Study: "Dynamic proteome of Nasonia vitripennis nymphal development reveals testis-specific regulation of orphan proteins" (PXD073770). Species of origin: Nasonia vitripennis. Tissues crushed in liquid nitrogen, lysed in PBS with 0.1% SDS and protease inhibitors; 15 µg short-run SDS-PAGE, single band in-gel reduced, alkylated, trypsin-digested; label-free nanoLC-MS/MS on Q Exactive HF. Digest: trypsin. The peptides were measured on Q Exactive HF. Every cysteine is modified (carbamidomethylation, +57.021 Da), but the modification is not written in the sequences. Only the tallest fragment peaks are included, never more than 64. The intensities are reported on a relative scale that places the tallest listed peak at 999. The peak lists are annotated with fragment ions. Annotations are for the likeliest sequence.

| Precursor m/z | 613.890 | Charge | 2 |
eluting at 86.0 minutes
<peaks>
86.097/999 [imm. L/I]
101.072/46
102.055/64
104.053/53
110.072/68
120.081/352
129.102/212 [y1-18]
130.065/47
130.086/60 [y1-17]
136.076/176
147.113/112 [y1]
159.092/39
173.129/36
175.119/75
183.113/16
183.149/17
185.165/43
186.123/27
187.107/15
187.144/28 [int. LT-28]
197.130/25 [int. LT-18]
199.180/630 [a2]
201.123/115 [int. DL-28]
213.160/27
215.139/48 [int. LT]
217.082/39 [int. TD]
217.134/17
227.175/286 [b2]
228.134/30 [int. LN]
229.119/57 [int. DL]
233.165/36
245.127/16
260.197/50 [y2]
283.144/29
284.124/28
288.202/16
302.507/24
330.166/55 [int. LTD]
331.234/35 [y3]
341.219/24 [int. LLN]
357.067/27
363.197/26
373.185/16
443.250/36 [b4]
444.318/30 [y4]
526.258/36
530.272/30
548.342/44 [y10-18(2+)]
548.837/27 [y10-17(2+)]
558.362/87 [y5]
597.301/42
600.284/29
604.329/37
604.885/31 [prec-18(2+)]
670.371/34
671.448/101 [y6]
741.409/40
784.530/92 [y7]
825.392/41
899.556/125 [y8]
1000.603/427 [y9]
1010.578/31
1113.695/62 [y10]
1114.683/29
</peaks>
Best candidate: ILTDLLNLALK
Estimated confidence: near certain, 99%
Molecular formula: C57H103N13O16
Monoisotopic mass: 1225.7646 Da
Explained intensity: 70%
Bonds covered: 10 of 10
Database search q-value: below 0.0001
Source protein: G domain-containing protein (107980959, A0A7M7J2Y3)
Protein positions: 524-534
Measured neutral mass: 1225.765 Da